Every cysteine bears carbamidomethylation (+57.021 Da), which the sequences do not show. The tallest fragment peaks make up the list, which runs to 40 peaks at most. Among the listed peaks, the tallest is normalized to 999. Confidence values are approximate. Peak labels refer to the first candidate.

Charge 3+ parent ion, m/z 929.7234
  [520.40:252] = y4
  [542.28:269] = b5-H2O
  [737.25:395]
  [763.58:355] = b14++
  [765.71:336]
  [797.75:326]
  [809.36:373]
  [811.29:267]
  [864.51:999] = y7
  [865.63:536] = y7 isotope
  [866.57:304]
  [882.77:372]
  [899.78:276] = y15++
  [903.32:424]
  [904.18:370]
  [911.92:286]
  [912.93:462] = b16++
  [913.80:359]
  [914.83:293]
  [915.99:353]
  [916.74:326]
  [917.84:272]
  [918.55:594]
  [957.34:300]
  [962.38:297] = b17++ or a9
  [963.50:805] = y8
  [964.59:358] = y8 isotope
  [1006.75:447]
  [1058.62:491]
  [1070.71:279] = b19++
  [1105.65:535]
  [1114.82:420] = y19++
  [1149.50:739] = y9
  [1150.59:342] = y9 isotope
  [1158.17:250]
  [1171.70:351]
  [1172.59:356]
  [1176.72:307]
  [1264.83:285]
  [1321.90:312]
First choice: DETTIDDSIM[Oxidation]DADSLWVDTQDDDR (strong, 90%)
Calculated mass: 2786.1349 Da; Precursor mass error: +4.8 ppm; Explained intensity: 41%; Bond coverage: 8 of 23; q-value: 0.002; Protein match: Microtubule-associated protein 2 (Map2, P20357); Species: Mus musculus; Residues whose order the peaks leave open: D1-I5, D6-I9, M10-S14, D18-T19, D21-R24

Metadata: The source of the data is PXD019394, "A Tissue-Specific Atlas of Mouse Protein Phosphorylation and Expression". The sample was taken from Mus musculus. Recorded for this sample: run type: fraction series; material: brain; extract: whole proteome, in-gel tryptic digest; fraction: 2. Protein digestion was performed with trypsin. Mass spectrometer: LTQ Orbitrap. Fragmentation method: CID. Expect fragment mass errors of up to 0.5 m/z.